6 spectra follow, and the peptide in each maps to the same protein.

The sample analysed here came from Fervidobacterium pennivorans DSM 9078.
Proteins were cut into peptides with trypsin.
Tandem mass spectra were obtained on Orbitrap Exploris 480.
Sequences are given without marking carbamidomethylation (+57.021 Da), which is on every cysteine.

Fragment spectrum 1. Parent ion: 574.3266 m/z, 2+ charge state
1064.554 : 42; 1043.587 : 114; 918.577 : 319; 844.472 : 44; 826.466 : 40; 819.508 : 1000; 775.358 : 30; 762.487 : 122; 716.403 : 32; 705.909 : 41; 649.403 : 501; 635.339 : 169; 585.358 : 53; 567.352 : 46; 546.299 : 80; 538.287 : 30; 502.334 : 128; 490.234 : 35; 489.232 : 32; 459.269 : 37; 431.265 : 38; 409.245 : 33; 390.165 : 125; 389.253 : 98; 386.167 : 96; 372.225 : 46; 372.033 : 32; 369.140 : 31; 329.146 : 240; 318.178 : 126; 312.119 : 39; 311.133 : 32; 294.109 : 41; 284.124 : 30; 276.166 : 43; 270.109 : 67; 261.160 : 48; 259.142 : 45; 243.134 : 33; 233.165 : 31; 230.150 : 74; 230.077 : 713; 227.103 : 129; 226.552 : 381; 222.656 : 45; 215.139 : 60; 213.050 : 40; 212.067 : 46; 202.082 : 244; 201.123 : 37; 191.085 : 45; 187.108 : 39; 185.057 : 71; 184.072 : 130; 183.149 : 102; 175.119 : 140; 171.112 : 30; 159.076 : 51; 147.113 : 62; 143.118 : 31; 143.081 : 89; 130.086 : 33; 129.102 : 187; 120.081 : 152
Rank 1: NDVGIFIITR (confidence 99%)
Peak identities:
819.51	y7
230.08	b2
649.40	y5
918.58	y8
202.08	a2
329.15	b3
120.08	imm(F)
175.12	y1
502.33	y4
762.49	y6
389.25	y3
386.17	b4
215.14	int. IT
261.16	int. IF
372.23	y3-NH3
212.07	b2-H2O
259.14	y2-NH3
276.17	y2
213.05	b2-NH3
312.12	b3-NH3
431.27	int. GIFI
311.13	b3-H2O
369.14	b4-NH3
143.12	int. GI-CO
233.17	int. IF-CO
171.11	int. GI

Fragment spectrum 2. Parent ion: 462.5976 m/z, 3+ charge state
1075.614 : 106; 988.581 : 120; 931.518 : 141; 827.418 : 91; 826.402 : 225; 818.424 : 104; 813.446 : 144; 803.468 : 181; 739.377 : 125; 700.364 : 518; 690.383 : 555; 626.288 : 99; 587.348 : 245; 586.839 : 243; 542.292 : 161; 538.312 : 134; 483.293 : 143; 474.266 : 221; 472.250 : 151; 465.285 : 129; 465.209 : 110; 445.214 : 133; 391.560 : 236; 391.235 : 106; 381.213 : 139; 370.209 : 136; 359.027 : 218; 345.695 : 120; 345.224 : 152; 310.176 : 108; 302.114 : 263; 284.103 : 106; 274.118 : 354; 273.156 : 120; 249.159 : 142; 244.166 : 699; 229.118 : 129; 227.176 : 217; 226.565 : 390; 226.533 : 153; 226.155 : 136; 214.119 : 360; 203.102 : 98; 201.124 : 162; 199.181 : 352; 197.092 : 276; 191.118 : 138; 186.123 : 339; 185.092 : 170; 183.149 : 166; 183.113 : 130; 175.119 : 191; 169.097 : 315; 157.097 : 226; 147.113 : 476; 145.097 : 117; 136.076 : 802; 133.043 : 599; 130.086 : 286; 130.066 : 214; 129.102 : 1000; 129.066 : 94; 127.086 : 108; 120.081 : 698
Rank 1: VNPSGKLPTTFPK (confidence 99%)
Peak identities:
129.10	y1-H2O
244.17	y2
120.08	imm(F)
690.38	y6
147.11	y1
214.12	b2
186.12	a2
130.09	y1-NH3
197.09	b2-NH3
586.84	y11++
391.56	y11+++
474.27	y4-H2O
803.47	y7
483.29	int. PSGKL
226.16	y2-H2O
370.21	int. PSGK
538.31	y10++
273.16	int. SGK
988.58	y9
345.70	y6++
391.24	y3
1075.61	y10

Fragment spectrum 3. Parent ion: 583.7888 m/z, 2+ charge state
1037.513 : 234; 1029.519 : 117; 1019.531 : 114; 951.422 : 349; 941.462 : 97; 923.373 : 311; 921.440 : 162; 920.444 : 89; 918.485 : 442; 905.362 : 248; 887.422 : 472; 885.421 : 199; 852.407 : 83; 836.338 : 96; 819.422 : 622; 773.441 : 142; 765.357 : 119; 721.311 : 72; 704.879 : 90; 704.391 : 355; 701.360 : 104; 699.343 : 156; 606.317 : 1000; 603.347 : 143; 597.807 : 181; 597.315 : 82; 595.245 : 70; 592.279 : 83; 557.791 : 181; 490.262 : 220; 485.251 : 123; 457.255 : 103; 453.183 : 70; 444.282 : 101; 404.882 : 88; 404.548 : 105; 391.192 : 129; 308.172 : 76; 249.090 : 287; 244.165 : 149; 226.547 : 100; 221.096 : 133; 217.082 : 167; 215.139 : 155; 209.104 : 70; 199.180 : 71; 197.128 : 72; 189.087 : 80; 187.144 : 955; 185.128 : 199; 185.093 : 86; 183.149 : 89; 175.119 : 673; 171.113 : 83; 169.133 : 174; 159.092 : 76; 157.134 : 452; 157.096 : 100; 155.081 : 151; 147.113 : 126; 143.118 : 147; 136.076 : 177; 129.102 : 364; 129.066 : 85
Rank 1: M(ox)TVDTIVSER (confidence 99%)
Peak identities:
175.12	y1
819.42	y7
918.49	y8
704.39	y6
249.09	b2
490.26	y4
603.35	y5
221.10	a2
391.19	y3
1019.53	y9
185.09	b2-CH4SO

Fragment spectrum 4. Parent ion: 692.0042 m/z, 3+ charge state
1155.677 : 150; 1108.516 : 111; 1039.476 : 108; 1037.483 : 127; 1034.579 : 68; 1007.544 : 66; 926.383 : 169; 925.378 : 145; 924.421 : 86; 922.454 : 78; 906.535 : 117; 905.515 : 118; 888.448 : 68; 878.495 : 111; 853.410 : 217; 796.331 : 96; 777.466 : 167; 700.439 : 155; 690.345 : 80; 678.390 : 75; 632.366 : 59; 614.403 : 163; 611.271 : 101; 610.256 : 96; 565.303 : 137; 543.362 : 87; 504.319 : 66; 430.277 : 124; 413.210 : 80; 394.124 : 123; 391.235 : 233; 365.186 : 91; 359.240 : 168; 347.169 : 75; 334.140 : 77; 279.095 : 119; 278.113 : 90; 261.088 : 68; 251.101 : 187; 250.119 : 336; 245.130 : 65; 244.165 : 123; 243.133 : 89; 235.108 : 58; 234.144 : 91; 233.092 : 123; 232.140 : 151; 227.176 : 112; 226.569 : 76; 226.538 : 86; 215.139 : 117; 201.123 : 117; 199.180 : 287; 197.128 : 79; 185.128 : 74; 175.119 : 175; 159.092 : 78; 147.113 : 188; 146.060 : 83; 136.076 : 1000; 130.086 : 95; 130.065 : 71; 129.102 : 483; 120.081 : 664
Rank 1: LEKGDFYLADDEISIMSK (confidence 99%)
Peak identities:
136.08	imm(Y)
120.08	imm(F)
129.10	y1-H2O
853.41	b7
147.11	y1
565.30	y5
1037.48	y9
215.14	a2
1108.52	y10
130.09	y1-NH3
234.14	y2
365.19	y3
243.13	b2
690.35	b6
922.45	y8
678.39	y6
347.17	y3-H2O
Further peaks fit a co-eluting peptide: ADSHAQWEIQQYAIAIAR (3+, m/z 691.02): y1 175.12, y3 359.24, y4 430.28, y5 543.36, b6 610.26, y6 614.40, y7 777.47, y8 905.52, b8 925.38

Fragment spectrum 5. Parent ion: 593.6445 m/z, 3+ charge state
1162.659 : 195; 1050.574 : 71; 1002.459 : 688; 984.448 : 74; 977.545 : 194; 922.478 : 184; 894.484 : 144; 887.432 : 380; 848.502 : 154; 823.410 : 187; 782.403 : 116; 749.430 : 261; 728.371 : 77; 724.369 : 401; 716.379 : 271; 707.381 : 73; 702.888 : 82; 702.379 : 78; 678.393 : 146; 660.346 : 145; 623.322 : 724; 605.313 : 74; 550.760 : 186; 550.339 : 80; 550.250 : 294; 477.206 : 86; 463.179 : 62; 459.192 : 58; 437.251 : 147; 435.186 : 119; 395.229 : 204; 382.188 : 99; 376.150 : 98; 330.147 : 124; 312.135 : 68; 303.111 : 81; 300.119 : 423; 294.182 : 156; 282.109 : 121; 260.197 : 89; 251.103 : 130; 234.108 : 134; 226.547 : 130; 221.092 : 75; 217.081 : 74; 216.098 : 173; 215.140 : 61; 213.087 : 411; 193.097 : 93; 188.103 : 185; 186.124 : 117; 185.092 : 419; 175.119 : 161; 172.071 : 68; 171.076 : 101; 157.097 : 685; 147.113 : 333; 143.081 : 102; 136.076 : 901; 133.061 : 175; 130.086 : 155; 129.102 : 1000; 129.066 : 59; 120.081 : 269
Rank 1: NTGNMVGKEVAQIYVR (confidence 99%)
Peak identities:
136.08	imm(Y)
749.43	y6
1162.66	y10
977.55	y8
188.10	a2
216.10	b2
175.12	y1
848.50	y7
437.25	y3
678.39	y5
550.34	y4
Further peaks fit a co-eluting peptide: SPDYTPMTFK (2+, m/z 593.78): y1 147.11, b2 185.09, y2 294.18, b3 300.12, y3 395.23, b4 463.18, y5 623.32, y6 724.37, y7 887.43, y8 1002.46

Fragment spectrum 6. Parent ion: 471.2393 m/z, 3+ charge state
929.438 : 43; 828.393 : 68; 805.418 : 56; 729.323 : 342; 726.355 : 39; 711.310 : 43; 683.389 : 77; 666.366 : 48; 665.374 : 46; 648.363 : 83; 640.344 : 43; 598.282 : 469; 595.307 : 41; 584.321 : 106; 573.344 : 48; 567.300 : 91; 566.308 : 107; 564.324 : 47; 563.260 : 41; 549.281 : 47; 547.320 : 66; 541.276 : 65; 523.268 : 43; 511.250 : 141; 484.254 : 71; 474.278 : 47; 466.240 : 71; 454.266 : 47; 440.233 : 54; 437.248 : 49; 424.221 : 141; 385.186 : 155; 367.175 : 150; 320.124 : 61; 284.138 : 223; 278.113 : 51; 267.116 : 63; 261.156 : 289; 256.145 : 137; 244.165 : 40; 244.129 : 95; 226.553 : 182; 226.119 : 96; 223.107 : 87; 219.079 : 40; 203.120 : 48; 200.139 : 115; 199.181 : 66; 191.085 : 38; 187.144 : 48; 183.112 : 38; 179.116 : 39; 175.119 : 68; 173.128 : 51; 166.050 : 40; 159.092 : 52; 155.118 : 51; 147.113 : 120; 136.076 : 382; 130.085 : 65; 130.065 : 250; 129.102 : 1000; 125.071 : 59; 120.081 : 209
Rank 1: AKPWTVMSSYNK (confidence 99%)
Peak identities:
129.10	y1-H2O
598.28	y5
136.08	imm(Y)
729.32	y6
261.16	y2
284.14	int. PW
385.19	int. PWT
367.18	int. PWT-H2O
511.25	y4
424.22	y3
256.15	int. PW-CO
147.11	y1
200.14	b2
566.31	b5-H2O
584.32	b5
244.13	y2-NH3
683.39	b6
484.25	int. PWTV
466.24	b4-NH3
828.39	y7
130.09	y1-NH3
159.09	imm(W)
278.11	int. YN
666.37	b6-NH3
665.37	b6-H2O
711.31	y6-H2O
929.44	y8
219.08	int. MS
183.11	b2-NH3
191.09	int. MS-CO

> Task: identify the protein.
Beta-glucosidase-like glycosyl hydrolase (Ferpe_0440, H9UAN7).

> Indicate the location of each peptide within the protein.
MTVDTIVSER (176-185), AKPWTVMSSYNK (202-213), NDVGIFIITR (445-454), LEKGDFYLADDEISIMSK (464-481), VNPSGKLPTTFPK (537-549), NTGNMVGKEVAQIYVR (625-640).

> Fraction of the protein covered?
Residues covered: 79; residues in the protein: 714; coverage: 11%.